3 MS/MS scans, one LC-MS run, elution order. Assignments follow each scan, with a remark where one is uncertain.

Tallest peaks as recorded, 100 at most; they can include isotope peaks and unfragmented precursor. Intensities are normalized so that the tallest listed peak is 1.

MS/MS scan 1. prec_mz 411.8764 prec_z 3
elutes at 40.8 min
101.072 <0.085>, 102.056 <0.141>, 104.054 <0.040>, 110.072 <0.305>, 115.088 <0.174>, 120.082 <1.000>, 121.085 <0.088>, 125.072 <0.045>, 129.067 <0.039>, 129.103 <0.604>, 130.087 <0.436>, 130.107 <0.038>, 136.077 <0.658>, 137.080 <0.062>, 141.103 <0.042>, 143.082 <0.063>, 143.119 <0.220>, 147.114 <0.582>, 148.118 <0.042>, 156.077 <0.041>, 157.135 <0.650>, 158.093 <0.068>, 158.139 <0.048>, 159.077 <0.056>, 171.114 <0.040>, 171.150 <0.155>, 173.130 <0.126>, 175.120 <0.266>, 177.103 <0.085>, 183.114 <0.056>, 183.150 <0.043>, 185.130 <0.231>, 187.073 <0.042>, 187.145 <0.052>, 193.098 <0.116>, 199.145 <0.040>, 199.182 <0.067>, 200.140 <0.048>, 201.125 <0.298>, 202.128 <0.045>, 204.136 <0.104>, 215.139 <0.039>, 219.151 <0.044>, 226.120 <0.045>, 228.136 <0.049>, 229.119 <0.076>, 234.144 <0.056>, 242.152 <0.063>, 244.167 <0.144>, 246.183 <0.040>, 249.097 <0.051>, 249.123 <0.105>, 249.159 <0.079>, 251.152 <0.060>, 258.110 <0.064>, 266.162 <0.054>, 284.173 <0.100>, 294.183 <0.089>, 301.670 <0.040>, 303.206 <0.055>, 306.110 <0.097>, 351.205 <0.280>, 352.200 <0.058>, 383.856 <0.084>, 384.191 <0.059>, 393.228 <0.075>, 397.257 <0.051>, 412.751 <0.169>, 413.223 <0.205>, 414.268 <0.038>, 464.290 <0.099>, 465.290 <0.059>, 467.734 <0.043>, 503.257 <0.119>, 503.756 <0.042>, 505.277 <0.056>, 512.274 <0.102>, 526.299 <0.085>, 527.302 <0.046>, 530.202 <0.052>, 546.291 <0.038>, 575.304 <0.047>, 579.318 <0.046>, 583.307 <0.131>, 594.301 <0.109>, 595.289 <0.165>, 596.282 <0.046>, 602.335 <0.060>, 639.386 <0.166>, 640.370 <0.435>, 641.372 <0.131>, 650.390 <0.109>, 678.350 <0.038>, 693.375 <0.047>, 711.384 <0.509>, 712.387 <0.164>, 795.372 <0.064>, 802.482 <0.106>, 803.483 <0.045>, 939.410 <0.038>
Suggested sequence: NPQHEYIGFK selected as M+1
Confidence: 98%
Peak labels:
- y1, 147.114
- y2, 294.183
- y3, 351.205
- y4, 464.290
- y1-H2O, 129.103
- y1-NH3, 130.087
- imm. Q, 101.072
- imm. E, 102.056
- imm. H, 110.072
- imm. F, 120.082
- imm. Y, 136.077
- imm. F iso1, 121.085
- y1-H2O iso1, 130.107
- imm. Y iso1, 137.080
- y1 iso1, 148.118
- y4 iso1, 465.290

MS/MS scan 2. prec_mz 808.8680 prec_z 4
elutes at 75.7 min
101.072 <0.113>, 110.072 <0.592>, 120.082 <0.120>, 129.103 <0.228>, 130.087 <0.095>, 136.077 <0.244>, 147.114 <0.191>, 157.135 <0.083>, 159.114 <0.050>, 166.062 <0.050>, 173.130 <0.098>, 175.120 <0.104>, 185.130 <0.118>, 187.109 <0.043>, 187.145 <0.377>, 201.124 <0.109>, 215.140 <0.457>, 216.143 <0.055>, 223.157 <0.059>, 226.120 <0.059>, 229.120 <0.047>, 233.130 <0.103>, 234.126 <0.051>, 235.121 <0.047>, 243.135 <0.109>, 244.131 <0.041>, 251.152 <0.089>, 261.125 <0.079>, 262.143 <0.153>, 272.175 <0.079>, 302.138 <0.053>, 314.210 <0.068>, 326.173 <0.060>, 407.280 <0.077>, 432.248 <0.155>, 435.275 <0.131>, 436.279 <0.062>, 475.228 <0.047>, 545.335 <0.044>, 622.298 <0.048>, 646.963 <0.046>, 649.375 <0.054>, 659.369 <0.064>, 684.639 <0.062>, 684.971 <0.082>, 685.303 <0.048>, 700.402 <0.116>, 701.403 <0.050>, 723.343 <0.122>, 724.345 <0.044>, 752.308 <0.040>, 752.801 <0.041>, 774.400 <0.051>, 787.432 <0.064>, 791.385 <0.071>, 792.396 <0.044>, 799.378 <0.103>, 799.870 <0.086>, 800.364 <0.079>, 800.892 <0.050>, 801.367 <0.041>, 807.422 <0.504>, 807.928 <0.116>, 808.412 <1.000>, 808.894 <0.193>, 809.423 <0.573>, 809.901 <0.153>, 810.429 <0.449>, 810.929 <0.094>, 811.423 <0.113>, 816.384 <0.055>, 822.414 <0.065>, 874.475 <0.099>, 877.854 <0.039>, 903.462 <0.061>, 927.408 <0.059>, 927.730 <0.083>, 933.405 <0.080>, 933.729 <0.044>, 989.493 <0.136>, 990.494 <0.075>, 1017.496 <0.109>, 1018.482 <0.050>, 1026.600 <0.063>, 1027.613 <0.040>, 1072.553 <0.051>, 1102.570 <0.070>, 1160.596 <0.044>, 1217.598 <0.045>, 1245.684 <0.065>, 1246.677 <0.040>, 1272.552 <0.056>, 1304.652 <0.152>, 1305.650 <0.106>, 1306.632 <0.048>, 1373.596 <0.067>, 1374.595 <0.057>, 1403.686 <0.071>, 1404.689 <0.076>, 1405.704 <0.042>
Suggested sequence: ALIHPYFNDNDDRDHNNYNEDNIGIDK selected as M+1
Confidence: 60%
Other contenders: ALIHPYFN[+0.9840]DNDDRDHNNYNEDNIGIDK [5%]; ALIHPYFNDNDDRDHN[+0.9840]NYNEDNIGIDK [5%]; ALIHPYFNDN[+0.9840]DDRDHNNYNEDNIGIDK [5%]
Peak labels (first sequence):
- y1, 147.114
- y2, 262.143
- y4, 432.248
- y5, 545.335
- y6, 659.369
- y7, 774.400
- y8, 903.462
- y9, 1017.496
- b2, 185.130
- b4, 435.275
- b17^3+, 684.639
- y1-H2O, 129.103
- y1-NH3, 130.087
- y2-H2O, 244.131
- a2, 157.135
- a4, 407.280
- imm. H, 110.072
- imm. F, 120.082
- imm. Y, 136.077
- b4 iso1, 436.279
- b17^3+ iso1, 684.971
- b17^3+ iso2, 685.303

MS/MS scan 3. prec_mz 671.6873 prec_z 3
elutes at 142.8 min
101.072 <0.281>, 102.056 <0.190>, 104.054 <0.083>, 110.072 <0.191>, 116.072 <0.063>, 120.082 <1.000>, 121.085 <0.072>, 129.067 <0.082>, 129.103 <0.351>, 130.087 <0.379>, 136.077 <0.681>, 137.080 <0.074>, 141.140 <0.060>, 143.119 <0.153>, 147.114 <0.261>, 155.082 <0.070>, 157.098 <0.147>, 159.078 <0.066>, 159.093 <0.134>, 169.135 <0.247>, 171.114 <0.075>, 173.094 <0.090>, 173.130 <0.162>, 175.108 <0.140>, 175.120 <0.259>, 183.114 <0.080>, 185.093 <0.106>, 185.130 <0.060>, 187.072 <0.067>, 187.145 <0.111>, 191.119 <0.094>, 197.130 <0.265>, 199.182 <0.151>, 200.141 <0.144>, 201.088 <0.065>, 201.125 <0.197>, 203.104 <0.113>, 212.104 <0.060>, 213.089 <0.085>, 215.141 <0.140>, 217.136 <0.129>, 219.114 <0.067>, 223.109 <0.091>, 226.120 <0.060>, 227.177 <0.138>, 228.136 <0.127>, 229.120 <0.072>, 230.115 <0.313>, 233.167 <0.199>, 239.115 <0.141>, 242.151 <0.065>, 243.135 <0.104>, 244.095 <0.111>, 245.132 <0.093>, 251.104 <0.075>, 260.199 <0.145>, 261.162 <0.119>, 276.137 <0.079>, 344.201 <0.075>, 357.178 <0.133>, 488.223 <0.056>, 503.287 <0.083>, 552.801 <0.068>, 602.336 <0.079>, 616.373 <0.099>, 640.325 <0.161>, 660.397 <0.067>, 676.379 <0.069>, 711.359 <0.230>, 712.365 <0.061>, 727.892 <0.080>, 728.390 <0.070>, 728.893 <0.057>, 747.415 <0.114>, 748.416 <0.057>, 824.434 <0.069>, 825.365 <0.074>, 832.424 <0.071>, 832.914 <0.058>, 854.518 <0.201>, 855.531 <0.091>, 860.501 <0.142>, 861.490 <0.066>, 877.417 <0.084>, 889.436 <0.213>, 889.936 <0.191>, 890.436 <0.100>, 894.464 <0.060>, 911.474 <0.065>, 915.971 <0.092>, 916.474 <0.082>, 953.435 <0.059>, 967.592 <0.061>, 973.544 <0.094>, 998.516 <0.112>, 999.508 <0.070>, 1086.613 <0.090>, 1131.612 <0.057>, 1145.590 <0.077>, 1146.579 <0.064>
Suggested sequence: TTQVEPFQTVLMINELK plus a sodium ion in place of a proton (+21.982 Da), site not determined
Confidence: 90%
Peak labels:
- y1, 147.114
- y2, 260.199
- y4, 503.287
- y5, 616.373
- y6, 747.415
- y7, 860.501
- b2, 203.104
- b8, 953.435
- y1-H2O, 129.103
- y1-NH3, 130.087
- b2-H2O, 185.093
- a2, 175.108
- int VLM, 344.201
- int INE, 357.178
- int MINE, 488.223
- imm. Q, 101.072
- imm. E, 102.056
- imm. M, 104.054
- imm. F, 120.082
- imm. F iso1, 121.085
- y6 iso1, 748.416

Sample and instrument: The sample was sourced from Candida albicans. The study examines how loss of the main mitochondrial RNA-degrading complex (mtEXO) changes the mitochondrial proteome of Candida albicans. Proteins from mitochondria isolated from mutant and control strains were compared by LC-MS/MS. Experimental condition: material: isolated mitochondria; extract: FASP trypsin digest. The enzyme used for digestion was trypsin. Fragmentation was carried out by HCD, with LTQ Orbitrap Elite as the instrument.